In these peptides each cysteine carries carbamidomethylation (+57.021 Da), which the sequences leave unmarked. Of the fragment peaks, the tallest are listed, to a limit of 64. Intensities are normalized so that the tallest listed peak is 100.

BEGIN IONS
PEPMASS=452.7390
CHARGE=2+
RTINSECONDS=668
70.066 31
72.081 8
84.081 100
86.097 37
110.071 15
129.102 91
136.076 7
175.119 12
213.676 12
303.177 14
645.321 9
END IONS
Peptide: KMGIGDGAR (0.90)
Modifications: none; Theoretical neutral mass: 903.4596 Da; Precursor error: +4.2 ppm; Share of listed intensity explained: 51%; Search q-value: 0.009; From protein: Sulfurtransferase (SAMN04488557_2105, A0A1I7NGG5); Neutral mass: 903.463 Da; Residues whose order the peaks leave open: K1-M2, G3-D6, G7-A8
Marked peaks: 84.08 [imm. K-17], 86.10 [imm. L/I], 303.18 [y3], 175.12 [y1], 645.32 [y7]

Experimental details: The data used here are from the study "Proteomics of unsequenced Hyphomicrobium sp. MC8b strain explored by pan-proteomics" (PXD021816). The biological source of the sample is Hyphomicrobium sp. MC8b. Digestion: trypsin. Acquisition was done on Q Exactive HF.